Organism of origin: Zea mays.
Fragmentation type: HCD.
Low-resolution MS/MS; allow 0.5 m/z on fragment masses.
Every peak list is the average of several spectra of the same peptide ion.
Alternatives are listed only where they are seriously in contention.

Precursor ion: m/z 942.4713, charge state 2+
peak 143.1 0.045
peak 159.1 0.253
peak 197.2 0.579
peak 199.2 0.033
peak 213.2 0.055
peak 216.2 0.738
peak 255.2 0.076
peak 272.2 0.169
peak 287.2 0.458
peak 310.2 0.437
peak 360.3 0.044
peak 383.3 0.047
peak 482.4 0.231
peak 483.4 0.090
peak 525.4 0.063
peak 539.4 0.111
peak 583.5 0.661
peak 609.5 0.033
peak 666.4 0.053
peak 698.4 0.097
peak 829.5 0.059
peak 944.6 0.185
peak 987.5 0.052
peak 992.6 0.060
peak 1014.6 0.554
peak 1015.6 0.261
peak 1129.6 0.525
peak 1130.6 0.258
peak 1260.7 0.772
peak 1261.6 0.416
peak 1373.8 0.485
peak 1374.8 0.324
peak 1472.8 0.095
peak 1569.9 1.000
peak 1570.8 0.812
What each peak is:
272.2  y2 +PR
482.4  y4 +PL
583.5  y5 +T
698.4  y6 +D
829.5  y7 +M
1014.6  y10 +AGG
1129.6  y11 +D
1260.7  y12 +M
1373.8  y13 +I
1472.8  y14 +V
1569.9  y15 +P
159.1  b2 +SA
216.2  b3 +G
255.2  y2-NH3
199.2  b3-NH3
287.2  a4
1015.6  y10 isotope
1130.6  y11 isotope
1261.6  y12 isotope
1374.8  y13 isotope
1570.8  y15 isotope
Proposed peptide: SAGVPVIMDAGGMDTPLPR
Confidence: high
Elemental formula: C80H134N22O26S2
Theoretical neutral mass: 1882.9281 Da
Matched intensity: 82%
Backbone bonds with an ion: 13 of 18
Stretches of unproven order: S1-A2, A10-G12, P16-L17, P18-R19